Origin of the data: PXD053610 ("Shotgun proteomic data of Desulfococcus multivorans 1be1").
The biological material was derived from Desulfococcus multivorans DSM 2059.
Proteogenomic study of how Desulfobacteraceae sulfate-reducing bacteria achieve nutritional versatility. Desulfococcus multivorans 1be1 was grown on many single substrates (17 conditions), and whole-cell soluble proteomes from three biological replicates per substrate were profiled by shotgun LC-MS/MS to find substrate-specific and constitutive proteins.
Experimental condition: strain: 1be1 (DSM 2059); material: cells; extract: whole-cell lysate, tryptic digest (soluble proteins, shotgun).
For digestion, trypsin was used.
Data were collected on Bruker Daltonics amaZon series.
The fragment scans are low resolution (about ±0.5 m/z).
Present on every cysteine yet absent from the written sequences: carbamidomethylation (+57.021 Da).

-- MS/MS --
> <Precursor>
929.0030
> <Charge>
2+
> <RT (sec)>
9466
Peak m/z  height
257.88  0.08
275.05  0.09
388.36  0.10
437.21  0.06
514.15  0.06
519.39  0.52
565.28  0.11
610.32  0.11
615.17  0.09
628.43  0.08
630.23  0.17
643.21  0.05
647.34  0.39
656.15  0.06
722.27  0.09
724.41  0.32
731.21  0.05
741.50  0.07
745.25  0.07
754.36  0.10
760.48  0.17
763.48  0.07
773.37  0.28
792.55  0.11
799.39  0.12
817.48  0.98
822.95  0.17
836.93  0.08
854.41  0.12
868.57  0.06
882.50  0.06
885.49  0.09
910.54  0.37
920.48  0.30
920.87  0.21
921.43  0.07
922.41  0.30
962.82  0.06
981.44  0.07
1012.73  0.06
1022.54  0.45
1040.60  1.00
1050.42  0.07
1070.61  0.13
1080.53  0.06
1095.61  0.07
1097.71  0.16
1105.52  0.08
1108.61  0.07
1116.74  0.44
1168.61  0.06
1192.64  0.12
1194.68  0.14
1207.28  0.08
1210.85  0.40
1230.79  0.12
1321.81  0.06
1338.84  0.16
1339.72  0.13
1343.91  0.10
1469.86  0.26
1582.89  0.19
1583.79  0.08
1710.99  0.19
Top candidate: VLVSDNLGEIGIQMLQK
Probability correct: 99%
Mods: none
Elemental formula: C81H141N21O26S
Mass error: -8.8 ppm
Matched intensity: 71%
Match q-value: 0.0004
Protein match: D-3-phosphoglycerate dehydrogenase (dsmv_3382, S7TC93)
Taxon: Desulfococcus multivorans
Observed mass: 1855.991 Da
Peak assignments:
- b(10), 1040.60
- y(7), 817.48
- y(4), 519.39
- b(10)-H2O, 1022.54
- y(10), 1116.74
- b(12), 1210.85
- y(5), 647.34
- b(9)-NH3, 910.54
- b(7)-NH3, 724.41
- precursor-H2O 2+, 920.48
- y(14) 2+, 773.37
- b(14), 1469.86
- precursor-NH3 2+, 920.87
- b(15), 1582.89
- b(16), 1710.99
- y(15) 2+, 822.95
- y(6), 760.48
- b(13), 1338.84
- b(11), 1097.71
- b(13) iso1, 1339.72
- b(6)-H2O, 610.32
- y(3), 388.36
- y(12), 1343.91
- b(15) iso1, 1583.79
- b(6), 628.43
- b(7), 741.50
- b(11)-NH3, 1080.53
- a(10), 1012.73
- b(13)-NH3, 1321.81